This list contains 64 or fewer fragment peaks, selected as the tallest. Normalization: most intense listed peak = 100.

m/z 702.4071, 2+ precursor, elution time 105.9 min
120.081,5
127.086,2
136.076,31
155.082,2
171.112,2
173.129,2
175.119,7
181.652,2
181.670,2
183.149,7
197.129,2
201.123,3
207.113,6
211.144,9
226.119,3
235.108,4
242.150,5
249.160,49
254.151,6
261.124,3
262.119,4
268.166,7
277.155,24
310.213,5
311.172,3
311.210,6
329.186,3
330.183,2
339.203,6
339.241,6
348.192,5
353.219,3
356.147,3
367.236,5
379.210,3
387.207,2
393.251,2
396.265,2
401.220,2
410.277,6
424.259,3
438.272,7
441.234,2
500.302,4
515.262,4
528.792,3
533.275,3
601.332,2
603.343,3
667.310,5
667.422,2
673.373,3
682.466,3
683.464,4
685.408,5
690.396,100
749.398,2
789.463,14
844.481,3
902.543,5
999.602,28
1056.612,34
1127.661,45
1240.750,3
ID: YLAGPLVPTIFGR (confidence 99%)
Modifications: none; Mass error: +1.7 ppm; Intensity explained: 71%; Cleavages seen: 9 of 12; Source protein: Uncharacterized protein Rv0501 (Rv0501, P9WKT3); Position in protein: 213-225; Protein's organism: Mycobacterium tuberculosis
Interpreted peaks: imm F = 120.081 | internal-GP-CO = 127.086 | imm Y = 136.076 | internal-GP = 155.082 | y1 = 175.119 | internal-PL-CO = 183.149 | internal-VP = 197.129 | internal-PL = 211.144 | internal-AGP = 226.119 | internal-LAG = 242.150 | a2 = 249.160 | internal-GPL = 268.166 | b2 = 277.155 | internal-PLV = 310.213 | b3-H2O = 330.183 | internal-LAGP = 339.203 | b3 = 348.192 | internal-GPLV = 367.236 | y3 = 379.210 | b4-H2O = 387.207 | y9++ = 500.302 | y6-NH3 = 673.373 | y6 = 690.396 | y7 = 789.463 | y8 = 902.543 | y9 = 999.602 | y11 = 1127.661 | y12 = 1240.750

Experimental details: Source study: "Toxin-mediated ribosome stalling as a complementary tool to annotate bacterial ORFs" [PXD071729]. The sample under study is from Mycobacterium tuberculosis H37Rv. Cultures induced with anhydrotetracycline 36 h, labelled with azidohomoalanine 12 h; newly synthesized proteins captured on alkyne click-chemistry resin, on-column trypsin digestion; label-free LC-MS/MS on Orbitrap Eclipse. Digest: trypsin. Spectra from Orbitrap Eclipse.